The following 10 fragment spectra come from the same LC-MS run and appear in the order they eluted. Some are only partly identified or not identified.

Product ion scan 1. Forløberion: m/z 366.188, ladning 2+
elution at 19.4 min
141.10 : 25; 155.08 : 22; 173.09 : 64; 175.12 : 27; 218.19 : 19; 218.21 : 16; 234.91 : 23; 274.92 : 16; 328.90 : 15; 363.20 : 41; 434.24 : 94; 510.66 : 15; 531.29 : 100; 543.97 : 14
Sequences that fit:
1. AEPASTR - 98%
Monoisotopic mass: 730.3610 Da
Explained intensity: 66%
Bond coverage: 4 of 6
From protein: Uncharacterized protein (AFUA_2G05635, A4D9W2)
Fragment assignments: 175.12 y1 +R, 363.20 y3 +ST, 434.24 y4 +A, 531.29 y5 +P, 173.09 a2

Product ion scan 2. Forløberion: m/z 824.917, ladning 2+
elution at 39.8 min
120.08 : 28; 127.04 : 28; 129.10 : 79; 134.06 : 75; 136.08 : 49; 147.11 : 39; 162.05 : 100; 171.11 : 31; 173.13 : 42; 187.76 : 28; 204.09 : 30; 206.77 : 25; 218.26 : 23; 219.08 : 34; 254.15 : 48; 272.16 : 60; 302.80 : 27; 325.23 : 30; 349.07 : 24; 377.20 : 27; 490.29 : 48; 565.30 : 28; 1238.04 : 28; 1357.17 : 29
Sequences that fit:
1. IGTVSEGDSEAILTEK - 90%
Monoisotopic mass: 1647.8203 Da
Explained intensity: 35%
Bond coverage: 5 of 15
Fragment assignments: 147.11 y1 +K, 377.20 y3 +TE, 490.29 y4 +L, 171.11 b2 +IG, 272.16 b3 +T, 129.10 y1-H2O, 254.15 b3-H2O

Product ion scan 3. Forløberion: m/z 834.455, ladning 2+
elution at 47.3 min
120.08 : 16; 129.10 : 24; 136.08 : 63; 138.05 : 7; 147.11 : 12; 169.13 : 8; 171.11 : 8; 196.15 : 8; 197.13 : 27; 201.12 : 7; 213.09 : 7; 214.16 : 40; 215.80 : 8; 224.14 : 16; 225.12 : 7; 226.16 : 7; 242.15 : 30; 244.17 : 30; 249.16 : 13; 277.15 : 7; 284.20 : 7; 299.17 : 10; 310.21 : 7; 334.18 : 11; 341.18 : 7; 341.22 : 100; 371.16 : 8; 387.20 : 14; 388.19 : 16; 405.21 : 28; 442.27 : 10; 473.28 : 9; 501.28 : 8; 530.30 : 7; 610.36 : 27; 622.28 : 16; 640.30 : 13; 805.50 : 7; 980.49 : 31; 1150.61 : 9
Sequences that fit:
1. QLYLGLPDSAPATPPK - 50%
2. QLYIGLPDSAPATPPK - 50%
Fragment assignments (first sequence): 147.11 y1 +K, 244.17 y2 +P, 341.22 y3 +P, 442.27 y4 +T, 610.36 y6 +PA, 980.49 y10, 1150.61 y12 +GL, 242.15 b2 +QL, 405.21 b3 +Y, 129.10 y1-H2O, 226.16 y2-H2O, 224.14 b2-H2O, 225.12 b2-NH3, 387.20 b3-H2O, 388.19 b3-NH3, 501.28 b4-NH3, 214.16 a2, 171.11 int(LG), 213.09 int(PD), 249.16 int(LY-CO), 277.15 int(LY), 284.20 int(LGL), 334.18 int(YLG), 371.16 int(PDSA), 136.08 imm. Y

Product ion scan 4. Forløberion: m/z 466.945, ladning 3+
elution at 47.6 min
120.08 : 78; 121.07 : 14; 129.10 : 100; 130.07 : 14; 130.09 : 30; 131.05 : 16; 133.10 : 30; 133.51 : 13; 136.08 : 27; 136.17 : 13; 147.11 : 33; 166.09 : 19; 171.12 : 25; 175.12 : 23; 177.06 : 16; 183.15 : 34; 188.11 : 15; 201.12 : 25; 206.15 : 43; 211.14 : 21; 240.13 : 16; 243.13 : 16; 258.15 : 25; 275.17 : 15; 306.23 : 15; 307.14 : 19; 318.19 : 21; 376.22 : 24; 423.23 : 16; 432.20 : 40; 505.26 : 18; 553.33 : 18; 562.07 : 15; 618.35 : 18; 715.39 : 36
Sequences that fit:
1. KIELSLPIETQK - 99%
Monoisotopic mass: 1397.8130 Da
Explained intensity: 35%
Bond coverage: 6 of 11
Fragment assignments: 147.11 y1 +K, 275.17 y2 +Q, 376.22 y3 +T, 505.26 y4 +E, 618.35 y5 +I, 715.39 y6 +P, 129.10 y1-H2O, 130.09 y1-NH3, 258.15 y2-NH3, 553.33 b5-H2O

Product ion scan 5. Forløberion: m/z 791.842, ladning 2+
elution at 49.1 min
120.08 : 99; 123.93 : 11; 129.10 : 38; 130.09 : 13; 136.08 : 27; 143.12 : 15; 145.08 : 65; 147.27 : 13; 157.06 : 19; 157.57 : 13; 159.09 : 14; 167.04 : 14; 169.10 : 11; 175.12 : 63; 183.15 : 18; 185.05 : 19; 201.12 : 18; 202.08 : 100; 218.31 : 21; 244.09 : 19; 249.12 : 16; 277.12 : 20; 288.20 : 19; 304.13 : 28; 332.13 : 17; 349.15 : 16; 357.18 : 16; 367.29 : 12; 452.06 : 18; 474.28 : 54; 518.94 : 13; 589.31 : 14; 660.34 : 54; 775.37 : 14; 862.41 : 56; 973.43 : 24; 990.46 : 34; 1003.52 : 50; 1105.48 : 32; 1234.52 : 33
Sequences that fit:
1. SNFEDQSDADWLR - 99%
Monoisotopic mass: 1581.6696 Da
Explained intensity: 62%
Bond coverage: 11 of 12
Fragment assignments: 175.12 y1 +R, 288.20 y2 +L, 474.28 y3 +W, 589.31 y4 +D, 660.34 y5 +A, 775.37 y6 +D, 862.41 y7 +S, 990.46 y8 +Q, 1105.48 y9 +D, 1234.52 y10 +E, 202.08 b2 +SN, 349.15 b3 +F, 973.43 y8-NH3, 185.05 b2-NH3, 332.13 b3-NH3, 244.09 int(DQ), 249.12 int(FE-CO), 277.12 int(FE), 120.08 imm. F, 159.09 imm. W

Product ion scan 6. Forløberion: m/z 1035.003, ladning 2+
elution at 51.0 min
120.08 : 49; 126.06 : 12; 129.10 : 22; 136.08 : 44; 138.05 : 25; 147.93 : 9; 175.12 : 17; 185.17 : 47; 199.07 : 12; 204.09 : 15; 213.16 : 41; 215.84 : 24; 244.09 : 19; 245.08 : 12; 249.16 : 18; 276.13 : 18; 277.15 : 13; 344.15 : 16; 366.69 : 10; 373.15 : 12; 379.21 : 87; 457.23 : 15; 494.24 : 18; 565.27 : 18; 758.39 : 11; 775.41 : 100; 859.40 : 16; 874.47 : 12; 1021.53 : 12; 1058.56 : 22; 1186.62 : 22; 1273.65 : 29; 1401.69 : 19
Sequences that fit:
1. IVEDFQSGATM(+15.99)VPLADFGR - 99%
Monoisotopic mass: 2067.9935 Da
Explained intensity: 66%
Bond coverage: 8 of 18
From protein: Aspergillopepsin, putaitve (AFUA_7G01200, Q4WAG2)
Fragment assignments: 175.12 y1 +R, 379.21 y3 +FG, 494.24 y4 +D, 565.27 y5 +A, 775.41 y7 +PL, 874.47 y8 +V, 213.16 b2 +IV, 457.23 b4 +ED, 758.39 y7-NH3, 1058.56 y10-CH4SO, 1186.62 y12-CH4SO, 1273.65 y13-CH4SO, 185.17 a2, 245.08 int(ED), 276.13 int(FQ), 344.15 int(VED), 120.08 imm. F

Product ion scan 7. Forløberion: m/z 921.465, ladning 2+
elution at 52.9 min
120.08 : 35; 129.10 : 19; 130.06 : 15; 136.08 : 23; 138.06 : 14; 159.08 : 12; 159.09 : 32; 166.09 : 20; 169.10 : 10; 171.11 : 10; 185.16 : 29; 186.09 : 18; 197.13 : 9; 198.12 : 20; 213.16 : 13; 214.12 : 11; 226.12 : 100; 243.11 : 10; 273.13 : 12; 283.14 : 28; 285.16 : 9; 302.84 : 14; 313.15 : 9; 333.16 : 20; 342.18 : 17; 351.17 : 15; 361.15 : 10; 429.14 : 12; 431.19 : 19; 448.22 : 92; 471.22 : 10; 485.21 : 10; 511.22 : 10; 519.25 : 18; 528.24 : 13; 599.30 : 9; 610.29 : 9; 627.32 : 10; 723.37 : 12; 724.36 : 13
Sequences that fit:
1. DAVNAGVLGNANQVAPQGF - 90%
Monoisotopic mass: 1840.9068 Da
Explained intensity: 47%
Bond coverage: 7 of 18
Fragment assignments: 166.09 y1 +F, 351.17 y3 +QG, 448.22 y4 +P, 519.25 y5 +A, 471.22 b5, 528.24 b6 +G, 627.32 b7 +V, 333.16 y3-H2O, 431.19 y4-NH3, 511.22 b6-NH3, 610.29 b7-NH3, 723.37 b8-NH3, 159.08 a2, 243.11 int(NAG), 283.14 int(PQG), 285.16 int(AVN), 342.18 int(NQV), 120.08 imm. F

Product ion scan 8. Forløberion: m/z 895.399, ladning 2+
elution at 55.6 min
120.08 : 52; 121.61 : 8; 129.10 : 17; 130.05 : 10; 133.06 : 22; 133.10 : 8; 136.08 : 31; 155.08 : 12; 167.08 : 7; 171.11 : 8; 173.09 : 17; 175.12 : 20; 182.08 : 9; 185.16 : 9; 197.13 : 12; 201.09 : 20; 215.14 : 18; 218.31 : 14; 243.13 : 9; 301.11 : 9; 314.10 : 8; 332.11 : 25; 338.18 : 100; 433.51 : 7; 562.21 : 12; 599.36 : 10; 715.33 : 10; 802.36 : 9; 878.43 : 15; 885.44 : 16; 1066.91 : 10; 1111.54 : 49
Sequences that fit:
1. AETDDFPEGLYVDYR - 90%
Monoisotopic mass: 1788.7843 Da
Explained intensity: 60%
Bond coverage: 6 of 14
From protein: Probable beta-glucosidase L (bglL, Q4WGT3)
Fragment assignments: 175.12 y1 +R, 338.18 y2 +Y, 715.33 y5 +YVD, 885.44 y7 +GL, 1111.54 y9 +PE, 201.09 b2 +AE, 173.09 a2, 171.11 int(GL), 332.11 int(TDD), 120.08 imm. F, 136.08 imm. Y

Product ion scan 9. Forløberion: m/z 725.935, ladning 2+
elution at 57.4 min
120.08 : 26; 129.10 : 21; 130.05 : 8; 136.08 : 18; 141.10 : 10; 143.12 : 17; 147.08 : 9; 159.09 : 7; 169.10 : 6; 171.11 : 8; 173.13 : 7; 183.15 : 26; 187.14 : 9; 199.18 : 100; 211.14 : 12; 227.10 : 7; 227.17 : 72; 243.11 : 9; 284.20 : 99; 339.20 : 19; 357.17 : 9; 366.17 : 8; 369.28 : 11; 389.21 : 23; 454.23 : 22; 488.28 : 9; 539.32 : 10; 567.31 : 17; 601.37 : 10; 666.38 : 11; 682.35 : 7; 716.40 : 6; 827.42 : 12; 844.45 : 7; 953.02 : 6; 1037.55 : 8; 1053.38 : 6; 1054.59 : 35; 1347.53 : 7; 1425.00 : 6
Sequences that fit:
1. IIGIPIQDLVNQK - 99%
Monoisotopic mass: 1449.8555 Da
Explained intensity: 76%
Bond coverage: 7 of 12
From protein: Hydrophobin (AFUB_057130, B0Y4B1)
Fragment assignments: 389.21 y3 +NQK, 488.28 y4 +V, 601.37 y5 +L, 844.45 y7 +QD, 1054.59 y9 +PI, 227.17 b2 +II, 284.20 b3 +G, 129.10 y1-H2O, 827.42 y7-NH3, 1037.55 y9-NH3, 199.18 a2, 143.12 int(IG-CO), 171.11 int(IG), 183.15 int(IP-CO), 211.14 int(IP), 243.11 int(NQ), 339.20 int(PIQ), 357.17 int(IQD), 454.23 int(PIQD), 567.31 int(PIQDL), 666.38 int(PIQDLV)

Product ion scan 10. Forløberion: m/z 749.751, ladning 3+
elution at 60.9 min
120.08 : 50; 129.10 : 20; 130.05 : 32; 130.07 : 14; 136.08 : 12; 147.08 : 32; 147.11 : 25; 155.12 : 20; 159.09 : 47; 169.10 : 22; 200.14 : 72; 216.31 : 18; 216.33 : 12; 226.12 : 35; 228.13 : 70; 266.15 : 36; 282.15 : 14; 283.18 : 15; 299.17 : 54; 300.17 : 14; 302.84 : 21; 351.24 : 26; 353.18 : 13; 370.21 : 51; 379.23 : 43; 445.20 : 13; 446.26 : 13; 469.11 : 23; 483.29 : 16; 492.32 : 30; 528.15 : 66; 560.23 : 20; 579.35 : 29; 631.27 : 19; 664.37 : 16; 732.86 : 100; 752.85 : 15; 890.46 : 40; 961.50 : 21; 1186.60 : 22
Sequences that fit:
1. NLAALPPAILSPQAPEFADALK - 90%
Monoisotopic mass: 2246.2311 Da
Explained intensity: 56%
Bond coverage: 10 of 21
From protein: Laccase abr2 (abr2, E9RBR0)
Fragment assignments: 147.11 y1 +K, 446.26 y4 +DAL, 664.37 y6 +FA, 890.46 y8 +PE, 961.50 y9 +A, 1186.60 y11 +PQ, 228.13 b2 +NL, 299.17 b3 +A, 370.21 b4 +A, 483.29 b5 +L, 129.10 y1-H2O, 282.15 b3-NH3, 353.18 b4-NH3, 200.14 a2, 266.15 int(PPA), 379.23 int(ALPP), 492.32 int(PPAIL), 560.23 int(PEFAD), 579.35 int(PPAILS), 631.27 int(PEFADA), 120.08 imm. F

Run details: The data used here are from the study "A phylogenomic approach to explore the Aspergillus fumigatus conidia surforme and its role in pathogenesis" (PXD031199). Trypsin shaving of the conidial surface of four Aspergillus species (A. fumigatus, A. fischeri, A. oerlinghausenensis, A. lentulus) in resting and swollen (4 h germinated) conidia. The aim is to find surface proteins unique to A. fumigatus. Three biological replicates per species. The sample: material: conidial surface peptides (trypsin shaving); medium: potato dextrose agar. Proteins were subjected to digestion with trypsin. Tandem mass spectra were obtained on Q Exactive HF.